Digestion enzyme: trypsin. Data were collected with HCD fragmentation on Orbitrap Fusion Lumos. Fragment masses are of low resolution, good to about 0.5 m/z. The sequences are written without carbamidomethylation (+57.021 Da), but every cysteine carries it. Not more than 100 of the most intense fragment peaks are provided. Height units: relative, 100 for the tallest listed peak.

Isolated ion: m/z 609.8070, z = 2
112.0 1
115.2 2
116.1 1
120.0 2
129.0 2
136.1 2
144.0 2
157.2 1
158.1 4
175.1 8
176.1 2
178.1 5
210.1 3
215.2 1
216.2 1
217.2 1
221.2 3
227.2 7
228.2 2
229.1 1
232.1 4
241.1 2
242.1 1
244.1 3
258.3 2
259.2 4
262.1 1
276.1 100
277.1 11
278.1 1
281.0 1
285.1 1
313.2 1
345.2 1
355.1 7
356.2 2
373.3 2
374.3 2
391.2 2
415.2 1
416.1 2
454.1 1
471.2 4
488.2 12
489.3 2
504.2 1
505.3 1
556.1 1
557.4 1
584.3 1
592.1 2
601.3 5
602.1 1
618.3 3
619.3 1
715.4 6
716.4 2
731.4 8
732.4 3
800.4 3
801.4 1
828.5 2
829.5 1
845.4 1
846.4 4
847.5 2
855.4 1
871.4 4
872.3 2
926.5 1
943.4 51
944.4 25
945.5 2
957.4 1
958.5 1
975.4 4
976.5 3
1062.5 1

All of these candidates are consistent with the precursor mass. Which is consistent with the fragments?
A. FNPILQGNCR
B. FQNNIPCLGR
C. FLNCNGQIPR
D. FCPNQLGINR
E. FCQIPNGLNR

Answer: B, FQNNIPCLGR. Matches (b and y ions) = 4 for A, 11 for B, 2 for C, 1 for D and 1 for E.

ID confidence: secure, 98%
Fragment ions: y(1) 175.1, y(2) 232.1, y(6) 715.4, y(8) 943.4, b(2) 276.1, y(1)-17 158.1, y(4)-17 488.2, b(2)-17 259.2, a(7) 846.4, y(4)-17+i 489.3, y(6)+i 716.4, y(8)+i 944.4